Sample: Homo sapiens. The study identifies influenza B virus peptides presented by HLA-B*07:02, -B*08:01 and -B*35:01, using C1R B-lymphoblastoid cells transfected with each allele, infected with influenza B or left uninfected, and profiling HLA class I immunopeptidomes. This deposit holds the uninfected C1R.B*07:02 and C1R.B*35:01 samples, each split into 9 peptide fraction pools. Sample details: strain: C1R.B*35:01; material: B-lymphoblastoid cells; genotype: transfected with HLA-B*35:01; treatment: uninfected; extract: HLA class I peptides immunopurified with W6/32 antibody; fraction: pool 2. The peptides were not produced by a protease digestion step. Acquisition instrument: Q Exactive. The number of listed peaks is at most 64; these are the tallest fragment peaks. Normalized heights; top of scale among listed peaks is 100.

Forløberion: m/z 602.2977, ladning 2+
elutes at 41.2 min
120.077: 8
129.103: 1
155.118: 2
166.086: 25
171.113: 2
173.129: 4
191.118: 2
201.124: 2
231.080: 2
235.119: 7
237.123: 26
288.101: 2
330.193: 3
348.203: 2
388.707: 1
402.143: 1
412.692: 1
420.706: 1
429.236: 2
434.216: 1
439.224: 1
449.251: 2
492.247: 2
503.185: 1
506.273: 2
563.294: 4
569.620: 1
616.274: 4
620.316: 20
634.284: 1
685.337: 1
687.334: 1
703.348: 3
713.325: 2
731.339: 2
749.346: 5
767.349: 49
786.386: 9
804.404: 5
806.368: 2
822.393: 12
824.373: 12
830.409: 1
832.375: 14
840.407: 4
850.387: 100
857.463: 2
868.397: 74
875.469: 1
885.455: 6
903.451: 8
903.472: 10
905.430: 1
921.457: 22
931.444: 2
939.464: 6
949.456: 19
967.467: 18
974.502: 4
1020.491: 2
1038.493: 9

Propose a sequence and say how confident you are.
HPLTGGGM[Oxidation]TVAF
Match confidence: almost certain
Other candidates: none close

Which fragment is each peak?
y1+: 166.086
internal VA: 171.113
internal TV-CO: 173.129
internal TV: 201.124
b2+: 235.119
y2+: 237.123
b3-H2O+: 330.193
b3+: 348.203
b4+: 449.251
b5+: 506.273
b6+: 563.294
b7+: 620.316
b8-CH4SO+: 703.348
b8-H2O+: 749.346
b8+: 767.349
b9-CH4SO+: 804.404
a9+: 840.407
b9-H2O+: 850.387
b9+: 868.397
b10-CH4SO+: 903.472
b10-H2O+: 949.456
b10+: 967.467
b11-CH4SO+: 974.502
b11-H2O+: 1020.491

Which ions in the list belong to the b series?
b2, b3, b4, b5, b6, b7, b8, b9 and b10.